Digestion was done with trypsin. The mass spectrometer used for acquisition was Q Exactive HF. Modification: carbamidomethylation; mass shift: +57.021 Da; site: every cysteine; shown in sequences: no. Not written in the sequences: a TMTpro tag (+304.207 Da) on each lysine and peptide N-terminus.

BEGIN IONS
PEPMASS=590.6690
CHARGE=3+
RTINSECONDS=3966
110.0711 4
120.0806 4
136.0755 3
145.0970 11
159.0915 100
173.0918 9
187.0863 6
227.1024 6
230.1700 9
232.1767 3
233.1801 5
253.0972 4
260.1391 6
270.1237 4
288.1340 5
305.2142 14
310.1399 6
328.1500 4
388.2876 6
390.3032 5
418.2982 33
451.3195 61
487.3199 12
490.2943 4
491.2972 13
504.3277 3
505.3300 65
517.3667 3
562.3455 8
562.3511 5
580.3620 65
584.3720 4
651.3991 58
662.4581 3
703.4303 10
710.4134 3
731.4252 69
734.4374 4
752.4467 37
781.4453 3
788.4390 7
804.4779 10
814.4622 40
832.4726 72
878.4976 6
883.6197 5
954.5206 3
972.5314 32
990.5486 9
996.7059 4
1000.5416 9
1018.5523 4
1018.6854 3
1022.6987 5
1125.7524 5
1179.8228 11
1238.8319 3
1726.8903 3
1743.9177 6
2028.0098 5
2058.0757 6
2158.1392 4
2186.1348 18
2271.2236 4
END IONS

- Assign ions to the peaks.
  {"451.3195": "y1 +K", "580.3620": "y2 +E", "651.3991": "y3 +A", "752.4467": "y4 +T", "418.2982": "b1 +L", "505.3300": "b2 +S", "731.4252": "b4 +PE", "832.4726": "b5 +T", "1018.5523": "b6 +W", "562.3511": "y2-H2O", "734.4374": "y4-H2O", "487.3199": "b2-H2O", "584.3720": "b3-H2O", "814.4622": "b5-H2O", "1000.5416": "b6-H2O", "390.3032": "a1", "703.4303": "a4", "804.4779": "a5", "145.0970": "internal-TA-CO", "173.0918": "internal-TA", "227.1024": "internal-PE", "260.1391": "internal-TW-CO", "270.1237": "internal-TW-H2O", "288.1340": "internal-TW", "310.1399": "internal-PET-H2O", "328.1500": "internal-PET", "159.0915": "immonium W", "305.2142": "cleaved tag"}

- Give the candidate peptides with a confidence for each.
  LSPETWTAEK 99%

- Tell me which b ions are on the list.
  b1, b2, b4, b5 and b6.

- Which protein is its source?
  NADH dehydrogenase [ubiquinone] 1 alpha subcomplex assembly factor 4 (Ndufaf4, Q9NQR8), residues 127 to 136.

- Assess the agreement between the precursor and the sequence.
  The mass error is -0.3 ppm, as the calculated m/z is 590.6692.